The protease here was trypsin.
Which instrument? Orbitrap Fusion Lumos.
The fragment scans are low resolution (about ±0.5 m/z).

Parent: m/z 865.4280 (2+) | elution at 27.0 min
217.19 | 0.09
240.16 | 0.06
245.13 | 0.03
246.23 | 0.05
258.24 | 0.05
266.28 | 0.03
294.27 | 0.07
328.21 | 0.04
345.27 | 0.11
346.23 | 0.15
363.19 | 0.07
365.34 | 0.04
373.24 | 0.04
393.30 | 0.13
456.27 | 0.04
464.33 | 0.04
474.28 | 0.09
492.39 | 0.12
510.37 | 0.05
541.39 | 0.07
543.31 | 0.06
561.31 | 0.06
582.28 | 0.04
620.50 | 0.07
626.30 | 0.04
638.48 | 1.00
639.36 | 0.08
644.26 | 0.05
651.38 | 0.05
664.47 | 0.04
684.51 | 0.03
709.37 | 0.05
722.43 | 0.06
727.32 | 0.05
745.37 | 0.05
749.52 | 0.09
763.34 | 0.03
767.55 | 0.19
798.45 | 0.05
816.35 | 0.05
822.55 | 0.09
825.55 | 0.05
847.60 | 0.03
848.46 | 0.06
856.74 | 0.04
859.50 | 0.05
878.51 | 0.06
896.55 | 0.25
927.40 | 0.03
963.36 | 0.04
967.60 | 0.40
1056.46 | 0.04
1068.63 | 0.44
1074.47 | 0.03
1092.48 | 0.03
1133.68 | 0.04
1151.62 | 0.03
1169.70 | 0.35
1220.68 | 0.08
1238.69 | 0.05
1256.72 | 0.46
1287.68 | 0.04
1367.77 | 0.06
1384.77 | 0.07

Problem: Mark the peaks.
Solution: {"y2 +VK": 246.23, "y3 +V": 345.27, "y5 +PV": 541.39, "y6 +P": 638.48, "y7 +E": 767.55, "y8 +E": 896.55, "y9 +A": 967.60, "y10 +T": 1068.63, "y11 +T": 1169.70, "y12 +S": 1256.72, "y13 +Q": 1384.77, "b2 +TD": 217.19, "b3 +E": 346.23, "b4 +Q": 474.28, "b5 +S": 561.31, "b7 +TT": 763.34, "b9 +AE": 963.36, "b10 +E": 1092.48, "y6-H2O": 620.50, "y7-H2O": 749.52, "y8-H2O": 878.51, "y11-H2O": 1151.62, "y12-H2O": 1238.69, "b3-H2O": 328.21, "b4-H2O": 456.27, "b5-H2O": 543.31, "b6-H2O": 644.26, "b7-H2O": 745.37, "b8-H2O": 816.35, "b10-H2O": 1074.47, "y6 isotope": 639.36}

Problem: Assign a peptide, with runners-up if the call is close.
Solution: TDEQSTTAEEPPVVVK
Posterior probability: 99%
Alternatives: none close

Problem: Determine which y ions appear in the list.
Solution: y2, y3, y5, y6, y7, y8, y9, y10, y11, y12 and y13.